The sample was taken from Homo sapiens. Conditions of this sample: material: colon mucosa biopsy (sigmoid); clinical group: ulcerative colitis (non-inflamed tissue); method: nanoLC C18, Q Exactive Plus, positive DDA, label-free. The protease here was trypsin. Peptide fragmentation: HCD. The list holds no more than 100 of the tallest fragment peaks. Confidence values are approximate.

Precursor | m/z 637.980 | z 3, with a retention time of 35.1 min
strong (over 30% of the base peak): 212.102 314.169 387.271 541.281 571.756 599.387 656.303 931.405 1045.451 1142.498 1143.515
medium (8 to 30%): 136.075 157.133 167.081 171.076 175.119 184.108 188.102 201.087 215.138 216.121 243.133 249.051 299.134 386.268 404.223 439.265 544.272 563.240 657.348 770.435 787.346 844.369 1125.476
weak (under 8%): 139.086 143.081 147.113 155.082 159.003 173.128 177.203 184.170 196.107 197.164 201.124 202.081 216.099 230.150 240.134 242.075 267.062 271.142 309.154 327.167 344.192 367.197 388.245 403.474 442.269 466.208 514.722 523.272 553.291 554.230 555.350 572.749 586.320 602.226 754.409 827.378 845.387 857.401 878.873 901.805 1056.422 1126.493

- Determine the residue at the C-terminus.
  R (arginine).

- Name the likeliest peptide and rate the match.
  NTKLEAIPNSGMDHTQR
Match confidence: 0.99

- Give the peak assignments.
  175.119 y1 | 404.223 y3 | 541.281 y4 | 271.142 y4^2 | 656.303 y5 | 787.346 y6 | 844.369 y7 | 931.405 y8 | 466.208 y8^2 | 1045.451 y9 | 1142.498 y10 | 571.756 y10^2 | 216.099 b2 | 344.192 b3 | 586.320 b5 | 657.348 b6 | 770.435 b7 | 523.272 y4-H2O | 514.722 y9-NH3^2 | 1125.476 y10-NH3 | 563.240 y10-NH3^2 | 327.167 b3-NH3 | 439.265 b4-H2O | 188.102 a2 | 184.108 internal-PN-CO | 201.087 internal-EA | 202.081 internal-NS | 212.102 internal-PN | 215.138 internal-LE-CO | 230.150 internal-TK | 243.133 internal-LE | 299.134 internal-PNS | 314.169 internal-LEA | 602.226 internal-PNSGMD

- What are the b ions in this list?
  b2, b3, b5, b6 and b7.

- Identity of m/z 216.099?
  m/z 216.099 is assigned as b2, that is, the first 2 residues (NT), charge 1+.

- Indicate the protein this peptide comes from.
  Choline transporter-like protein 1 (SLC44A1, Q8WWI5), residues 73 to 89.